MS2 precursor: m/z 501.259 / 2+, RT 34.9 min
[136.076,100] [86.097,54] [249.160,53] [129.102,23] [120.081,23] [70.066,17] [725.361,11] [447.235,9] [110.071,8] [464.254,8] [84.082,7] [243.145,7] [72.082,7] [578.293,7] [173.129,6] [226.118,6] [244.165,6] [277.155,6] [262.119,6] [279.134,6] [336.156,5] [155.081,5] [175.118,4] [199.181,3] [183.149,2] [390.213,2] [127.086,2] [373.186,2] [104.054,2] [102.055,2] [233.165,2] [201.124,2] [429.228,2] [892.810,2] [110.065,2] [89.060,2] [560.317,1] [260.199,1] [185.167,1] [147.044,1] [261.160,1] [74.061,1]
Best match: YLFNKGPY, favoured
Neutral mass: 1000.503 Da
Identified fragments:
279.134 y2
336.156 y3
464.254 y4
578.293 y5
725.361 y6
277.155 b2
249.160 a2
127.086 GP-28 internal
155.081 GP internal
233.165 LF-28 internal
243.145 NK internal
261.160 LF internal
262.119 FN internal
390.213 FNK internal
447.235 FNKG internal
70.066 imm P
84.082 imm K-17
86.097 imm L/I
120.081 imm F
136.076 imm Y

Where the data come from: The analysed material came from Caulobacter vibrioides. Sample details: strain: NA1000 derivative; material: cells; extract: anti-FLAG co-immunoprecipitation after formaldehyde crosslinking. Proteolysis was carried out with trypsin. Instrument used: Q Exactive Plus. Fragmentation used: HCD.